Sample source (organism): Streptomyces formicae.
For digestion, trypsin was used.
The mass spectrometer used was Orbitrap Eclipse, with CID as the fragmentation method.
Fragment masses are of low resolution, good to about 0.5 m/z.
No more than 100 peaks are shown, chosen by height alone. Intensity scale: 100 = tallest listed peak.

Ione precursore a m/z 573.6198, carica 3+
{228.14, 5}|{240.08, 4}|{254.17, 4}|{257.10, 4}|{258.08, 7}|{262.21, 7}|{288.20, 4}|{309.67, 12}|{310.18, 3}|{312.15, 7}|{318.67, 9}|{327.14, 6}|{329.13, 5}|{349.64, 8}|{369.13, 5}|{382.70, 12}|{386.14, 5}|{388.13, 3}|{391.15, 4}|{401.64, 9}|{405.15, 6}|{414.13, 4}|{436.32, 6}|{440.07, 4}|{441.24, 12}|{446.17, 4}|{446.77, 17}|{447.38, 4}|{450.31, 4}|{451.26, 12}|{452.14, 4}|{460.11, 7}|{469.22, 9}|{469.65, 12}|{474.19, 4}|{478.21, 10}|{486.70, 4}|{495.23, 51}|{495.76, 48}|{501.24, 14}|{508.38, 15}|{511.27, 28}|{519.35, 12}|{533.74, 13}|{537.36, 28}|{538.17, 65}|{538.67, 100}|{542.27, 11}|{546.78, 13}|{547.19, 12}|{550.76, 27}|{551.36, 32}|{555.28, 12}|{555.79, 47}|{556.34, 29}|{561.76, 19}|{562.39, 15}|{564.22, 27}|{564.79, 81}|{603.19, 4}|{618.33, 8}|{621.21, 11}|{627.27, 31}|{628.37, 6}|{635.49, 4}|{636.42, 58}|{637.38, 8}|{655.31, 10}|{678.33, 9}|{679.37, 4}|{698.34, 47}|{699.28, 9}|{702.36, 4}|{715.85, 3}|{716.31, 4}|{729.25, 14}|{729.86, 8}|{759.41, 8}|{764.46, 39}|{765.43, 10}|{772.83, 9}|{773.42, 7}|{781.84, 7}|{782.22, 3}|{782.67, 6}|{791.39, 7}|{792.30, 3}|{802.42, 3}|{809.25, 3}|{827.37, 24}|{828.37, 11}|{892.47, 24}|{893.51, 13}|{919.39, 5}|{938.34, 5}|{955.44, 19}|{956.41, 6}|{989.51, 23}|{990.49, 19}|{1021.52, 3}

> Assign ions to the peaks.
ion	m/z
y2 +HR	312.15
y3 +E	441.24
y4 +D	556.34
y5 +A	627.27
y6 +A	698.34
y6 2+	349.64
y7 +E	827.37
y8 +Q	955.44
y8 2+	478.21
y9 2+ +Q	542.27
b1 +(+304.21)-M	436.32
b2 +T	537.36
b3 +V	636.42
b4 +Q	764.46
b5 +Q	892.47
b6 +E	1021.52
b6 2+	511.27
b7 2+ +A	546.78
b11 2+	772.83
b2-H2O	519.35
b3-H2O	618.33
y5 iso1	628.37
b3 iso1	637.38
y6 iso1	699.28
b4 iso1	765.43
y7 iso1	828.37
b5 iso1	893.51
y8 iso1	956.41

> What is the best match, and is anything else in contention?
(+304.21)-MTVQQEAADEHR - firm

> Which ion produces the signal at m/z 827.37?
mz=827.37; ion=y7; description=the last 7 residues (EAADEHR), charge 1+